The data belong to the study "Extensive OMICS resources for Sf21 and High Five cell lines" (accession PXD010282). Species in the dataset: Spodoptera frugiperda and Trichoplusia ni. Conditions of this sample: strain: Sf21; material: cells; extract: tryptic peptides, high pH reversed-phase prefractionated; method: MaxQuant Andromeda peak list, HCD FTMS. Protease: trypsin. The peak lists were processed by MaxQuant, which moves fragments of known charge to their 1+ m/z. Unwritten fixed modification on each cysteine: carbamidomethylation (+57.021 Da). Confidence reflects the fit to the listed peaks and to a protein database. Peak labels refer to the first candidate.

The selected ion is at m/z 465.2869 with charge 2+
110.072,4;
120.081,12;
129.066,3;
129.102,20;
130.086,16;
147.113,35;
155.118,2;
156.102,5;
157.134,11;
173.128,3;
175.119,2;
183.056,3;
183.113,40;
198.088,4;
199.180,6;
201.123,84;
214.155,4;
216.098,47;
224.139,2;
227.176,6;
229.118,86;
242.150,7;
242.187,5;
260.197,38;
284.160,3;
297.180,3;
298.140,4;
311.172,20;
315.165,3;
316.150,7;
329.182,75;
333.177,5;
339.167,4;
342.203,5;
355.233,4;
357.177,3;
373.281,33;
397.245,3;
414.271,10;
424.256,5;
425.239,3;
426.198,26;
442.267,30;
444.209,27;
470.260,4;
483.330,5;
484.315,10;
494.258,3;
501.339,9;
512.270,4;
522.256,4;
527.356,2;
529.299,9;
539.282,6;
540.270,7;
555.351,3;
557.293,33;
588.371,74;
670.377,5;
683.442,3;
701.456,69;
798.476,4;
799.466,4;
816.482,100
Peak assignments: y1-H2O 129.102, y1-NH3 130.086, y1 147.113, internal SQ-H2O 198.088, internal LL-CO 199.180, a2 201.123, internal QL-CO 214.155, internal SQ 216.098, internal LL 227.176, b2 229.118, internal QL 242.150, y2-H2O 242.187, y2 260.197, internal DIS-H2O 298.140, internal ISQ-H2O 311.172, internal DIS 316.150, internal ISQ 329.182, b3 342.203, internal QLL 355.233, y3 373.281, internal ISQL 442.267, internal DISQ 444.209, y4-H2O 483.330, y4-NH3 484.315, y4 501.339, a5 529.299, b5-H2O 539.282, b5-NH3 540.270, b5 557.293, y5 588.371, b6 670.377, y6-H2O 683.442, y6 701.456, y7-H2O 798.476, y7 816.482
Top candidate: IDISQLLK
Posterior probability: 0.99
PTMs: none; Elemental formula: C42H76N10O13; Matched intensity: 84%; Bonds covered: 7 of 7; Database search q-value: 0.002; Neutral mass: 928.559 Da